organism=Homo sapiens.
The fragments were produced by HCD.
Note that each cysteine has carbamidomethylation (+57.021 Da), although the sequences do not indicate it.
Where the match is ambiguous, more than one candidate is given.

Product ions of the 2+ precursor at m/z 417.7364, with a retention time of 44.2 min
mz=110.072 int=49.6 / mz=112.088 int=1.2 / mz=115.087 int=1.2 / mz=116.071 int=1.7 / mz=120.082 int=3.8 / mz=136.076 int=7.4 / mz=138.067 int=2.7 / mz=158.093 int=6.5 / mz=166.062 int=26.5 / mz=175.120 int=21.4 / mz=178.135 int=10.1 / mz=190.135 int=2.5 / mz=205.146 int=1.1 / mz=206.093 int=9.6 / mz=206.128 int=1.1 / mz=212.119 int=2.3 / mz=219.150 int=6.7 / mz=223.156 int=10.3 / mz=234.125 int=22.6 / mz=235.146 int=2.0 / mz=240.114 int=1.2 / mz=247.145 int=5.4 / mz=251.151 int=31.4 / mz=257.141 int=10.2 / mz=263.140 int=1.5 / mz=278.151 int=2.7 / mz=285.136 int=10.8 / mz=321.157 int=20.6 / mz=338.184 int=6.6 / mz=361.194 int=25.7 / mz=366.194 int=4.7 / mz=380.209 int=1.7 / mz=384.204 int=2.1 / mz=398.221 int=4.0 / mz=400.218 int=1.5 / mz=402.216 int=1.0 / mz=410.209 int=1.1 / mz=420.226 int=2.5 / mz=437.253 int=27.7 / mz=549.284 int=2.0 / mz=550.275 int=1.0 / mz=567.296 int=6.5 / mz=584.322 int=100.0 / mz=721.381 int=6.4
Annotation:
- y1 +R, 175.120
- y2 +Y, 338.184
- y3 +V, 437.253
- y4 +F, 584.322
- y5 +H, 721.381
- y5++, 361.194
- b2 +IH, 251.151
- b3 +F, 398.221
- y1-NH3, 158.093
- y2-NH3, 321.157
- y3-NH3, 420.226
- y4-NH3, 567.296
- b3-H2O, 380.209
- a2, 223.156
- internal FV-CO, 219.150
- internal VY-CO, 235.146
- internal FV, 247.145
- internal HF-CO, 257.141
- internal VY, 263.140
- internal HF, 285.136
- internal HFV, 384.204
- internal FVY, 410.209
- immonium H, 110.072
- immonium R-NH3, 112.088
- immonium F, 120.082
- immonium Y, 136.076
Plausible peptides:
1. IHFVYR (0.99)
PTMs: none
Formula: C41H59N11O8
Observed mass: 833.458 Da
Order not shown by the fragments: none